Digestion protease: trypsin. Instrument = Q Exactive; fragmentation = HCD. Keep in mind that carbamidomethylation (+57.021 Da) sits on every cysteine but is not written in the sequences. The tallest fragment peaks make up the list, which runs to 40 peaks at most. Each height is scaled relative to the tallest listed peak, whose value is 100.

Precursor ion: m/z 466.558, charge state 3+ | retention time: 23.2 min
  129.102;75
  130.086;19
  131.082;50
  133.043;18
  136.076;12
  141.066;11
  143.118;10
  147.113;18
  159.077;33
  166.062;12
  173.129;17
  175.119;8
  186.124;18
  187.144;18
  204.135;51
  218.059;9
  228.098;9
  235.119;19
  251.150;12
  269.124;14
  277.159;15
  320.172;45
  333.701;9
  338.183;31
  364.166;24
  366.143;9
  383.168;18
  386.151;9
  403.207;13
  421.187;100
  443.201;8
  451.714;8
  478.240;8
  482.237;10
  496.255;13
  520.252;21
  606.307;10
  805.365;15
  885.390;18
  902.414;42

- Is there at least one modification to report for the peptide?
  None.

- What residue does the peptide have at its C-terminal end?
  Lysine, symbol K.

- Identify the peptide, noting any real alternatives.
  {"GTSIHPGNNVGCGK": "99%"}

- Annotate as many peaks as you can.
  421.19 [y4]; 129.10 [y1-H2O]; 204.14 [y2]; 131.08 [a2]; 320.17 [SIH-H2O internal]; 902.41 [y9]; 159.08 [b2]; 338.18 [SIH internal]; 364.17 [y3]; 520.25 [y5]; 130.09 [y1-NH3]; 235.12 [HP internal]; 885.39 [y9-NH3]; 383.17 [PGNN internal]; 133.04 [imm(C(cam))]; 186.12 [y2-H2O]; 147.11 [y1]; 805.37 [y8]; 269.12 [PGN internal]; 496.26 [b5]; 251.15 [IH internal]; 141.07 [b2-H2O]; 482.24 [PGNNV internal]; 228.10 [b3-H2O]; 218.06 [GC internal]; 451.71 [y9^2+]; 478.24 [b5-H2O]; 443.20 [y9-NH3^2+]

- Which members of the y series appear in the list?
  y1, y2, y3, y4, y5, y8 and y9.

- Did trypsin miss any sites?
  No missed cleavages.

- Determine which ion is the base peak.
  m/z 421.187, ion y4, the last 4 residues (GCGK), charge 1+.

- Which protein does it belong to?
  Large ribosomal subunit protein bL27 (rpmA, Q73LW3), residues 42 to 55.